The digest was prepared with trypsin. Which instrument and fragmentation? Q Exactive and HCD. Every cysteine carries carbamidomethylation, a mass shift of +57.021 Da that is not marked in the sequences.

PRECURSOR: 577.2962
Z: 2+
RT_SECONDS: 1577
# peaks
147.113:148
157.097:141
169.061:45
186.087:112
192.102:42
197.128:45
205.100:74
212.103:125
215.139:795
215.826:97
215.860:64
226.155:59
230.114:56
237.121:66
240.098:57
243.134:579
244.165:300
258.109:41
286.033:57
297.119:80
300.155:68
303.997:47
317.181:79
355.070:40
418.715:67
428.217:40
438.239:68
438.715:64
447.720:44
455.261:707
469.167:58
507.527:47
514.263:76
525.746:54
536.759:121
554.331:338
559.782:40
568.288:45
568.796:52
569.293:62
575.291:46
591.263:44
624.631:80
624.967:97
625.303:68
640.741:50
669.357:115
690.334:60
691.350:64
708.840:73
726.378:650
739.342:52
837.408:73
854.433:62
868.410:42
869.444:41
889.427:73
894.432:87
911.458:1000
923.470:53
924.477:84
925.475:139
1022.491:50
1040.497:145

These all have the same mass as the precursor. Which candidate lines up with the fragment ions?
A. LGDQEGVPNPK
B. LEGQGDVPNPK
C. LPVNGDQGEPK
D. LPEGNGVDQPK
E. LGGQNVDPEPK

B, that is, LEGQGDVPNPK.

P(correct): 0.99
What each peak is:
911.458  y9
215.139  a2
455.261  y4
726.378  y7
243.134  b2
554.331  y5
244.165  y2
147.113  y1
1040.497  y10
212.103  int(PN)
669.357  y6
186.087  int(GQ)
894.432  y9-NH3
837.408  y8-NH3
438.239  y4-NH3
300.155  b3
418.715  y8-H2O²⁺
854.433  y8
226.155  y2-H2O
1022.491  y10-H2O
568.288  precursor-H2O²⁺
197.128  int(VP)
447.720  y9-NH3²⁺
428.217  b4